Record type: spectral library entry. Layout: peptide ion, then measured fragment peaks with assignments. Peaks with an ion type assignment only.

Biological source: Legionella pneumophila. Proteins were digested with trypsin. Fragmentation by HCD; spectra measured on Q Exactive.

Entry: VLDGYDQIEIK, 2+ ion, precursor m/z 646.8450
101.072	282	imm. Q
129.103	194	y1-H2O+
130.087	117	y1-NH3+
136.076	471	imm. Y
147.113	193	y1+
185.165	999	a2+
213.160	307	b2+
260.197	118	y2+
286.140	81	internal-LDG
357.214	184	a4+
371.229	85	y3-H2O+
385.209	73	b4+
389.240	98	y3+
502.325	74	y4+
630.384	86	y5+
745.410	149	y6+
965.495	220	y8+
1080.524	591	y9+
ID confidence: 0.99

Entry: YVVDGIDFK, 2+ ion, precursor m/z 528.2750
120.081	77	imm. F
129.102	68	y1-H2O+
130.086	24	y1-NH3+
136.076	843	imm. Y
143.118	17	internal-GI-CO
147.113	49	y1+
171.113	17	internal-GI
171.149	15	internal-VV-CO
187.108	13	internal-VD-CO
199.144	10	internal-VV
201.123	93	internal-ID-CO
215.103	30	internal-VD
229.118	48	internal-ID
235.144	999	a2+
263.139	287	b2+
272.124	43	internal-VDG
276.171	22	y2-H2O+
286.140	60	internal-DGI
294.181	262	y2+
385.208	14	internal-VDGI
391.197	15	y3-H2O+
401.166	61	internal-DGID
409.208	133	y3+
522.293	12	y4+
579.314	225	y5+
676.329	14	y6-H2O+
694.341	190	y6+
775.400	26	y7-H2O+
793.409	539	y7+
892.478	71	y8+
ID confidence: 0.99